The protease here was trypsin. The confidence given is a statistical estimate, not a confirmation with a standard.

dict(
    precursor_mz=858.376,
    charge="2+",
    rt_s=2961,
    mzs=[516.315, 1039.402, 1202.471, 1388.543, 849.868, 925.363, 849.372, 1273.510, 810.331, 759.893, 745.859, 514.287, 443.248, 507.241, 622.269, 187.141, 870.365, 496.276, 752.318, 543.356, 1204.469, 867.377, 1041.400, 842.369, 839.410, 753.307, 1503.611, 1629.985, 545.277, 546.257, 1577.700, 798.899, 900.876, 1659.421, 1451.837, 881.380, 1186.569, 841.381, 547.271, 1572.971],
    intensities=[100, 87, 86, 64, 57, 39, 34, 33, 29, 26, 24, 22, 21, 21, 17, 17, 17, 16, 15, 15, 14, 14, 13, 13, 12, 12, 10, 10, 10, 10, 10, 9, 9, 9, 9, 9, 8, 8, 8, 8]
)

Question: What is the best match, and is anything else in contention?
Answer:
- LTIDAYNDGMDSGSEK: near certain, 99%

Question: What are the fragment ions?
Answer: 187.14 [a2+] | 443.25 [b4+] | 496.28 [b5-H2O+] | 507.24 [y5+] | 514.29 [b5+] | 622.27 [y6+] | 753.31 [y7+] | 810.33 [y8+] | 849.37 [p-H2O++] | 849.87 [p-NH3++] | 925.36 [y9+] | 1039.40 [y10+] | 1202.47 [y11+] | 1273.51 [y12+] | 1388.54 [y13+]

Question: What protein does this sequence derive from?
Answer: FeS assembly protein SufD (CPM_0642, A0A1N5TRT7), residues 139 to 154.

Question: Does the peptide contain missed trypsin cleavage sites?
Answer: No missed cleavages.